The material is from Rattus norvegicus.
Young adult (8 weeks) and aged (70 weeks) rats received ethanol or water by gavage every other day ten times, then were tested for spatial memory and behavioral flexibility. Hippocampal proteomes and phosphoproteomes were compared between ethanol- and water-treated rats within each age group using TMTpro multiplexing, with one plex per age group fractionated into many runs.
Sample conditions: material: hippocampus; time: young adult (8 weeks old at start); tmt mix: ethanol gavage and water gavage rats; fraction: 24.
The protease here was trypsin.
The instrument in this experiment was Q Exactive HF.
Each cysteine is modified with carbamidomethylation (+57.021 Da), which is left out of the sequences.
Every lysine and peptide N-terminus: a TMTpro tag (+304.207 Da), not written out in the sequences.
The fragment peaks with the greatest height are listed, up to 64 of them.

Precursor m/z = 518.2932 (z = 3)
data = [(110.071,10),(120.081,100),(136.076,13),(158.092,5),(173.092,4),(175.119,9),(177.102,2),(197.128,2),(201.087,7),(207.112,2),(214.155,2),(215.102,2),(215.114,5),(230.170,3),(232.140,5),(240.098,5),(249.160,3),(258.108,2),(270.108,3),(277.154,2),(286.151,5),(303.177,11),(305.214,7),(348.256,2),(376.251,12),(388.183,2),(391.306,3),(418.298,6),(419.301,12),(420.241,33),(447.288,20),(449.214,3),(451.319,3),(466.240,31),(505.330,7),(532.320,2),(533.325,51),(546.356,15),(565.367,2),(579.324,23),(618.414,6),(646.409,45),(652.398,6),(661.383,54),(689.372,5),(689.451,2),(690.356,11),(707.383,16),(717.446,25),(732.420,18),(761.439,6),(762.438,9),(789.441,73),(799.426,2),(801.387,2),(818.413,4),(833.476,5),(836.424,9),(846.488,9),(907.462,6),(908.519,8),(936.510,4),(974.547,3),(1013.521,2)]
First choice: DLLAEQLYAGR - very strong, 99%
Chemical formula: C63[13C]7H114N16[15N]2O21
Theoretical neutral mass: 1551.8581 Da
Error: -0.2 ppm
Matched intensity: 48%
Bond coverage: 10 of 10
Protein's organism: Rattus norvegicus
Neutral mass: 1551.858 Da
Residues whose order the peaks leave open: none
Annotation: 175.119: y1, 232.140: y2, 303.177: y3, 466.240: y4, 579.324: y5, 707.383: y6, 836.424: y7, 907.462: y8, 420.241: b1, 533.325: b2, 646.409: b3, 717.446: b4, 846.488: b5, 974.547: b6, 158.092: y1-NH3, 215.114: y2-NH3, 286.151: y3-NH3, 449.214: y4-NH3, 690.356: y6-NH3, 818.413: y7-H2O, 505.330: a2, 618.414: a3, 689.451: a4, 173.092: int AE-CO, 201.087: int AE, 240.098: int EQ-H2O, 249.160: int LY-CO, 258.108: int EQ, 277.154: int LY, 136.076: imm. Y, 305.214: whole tag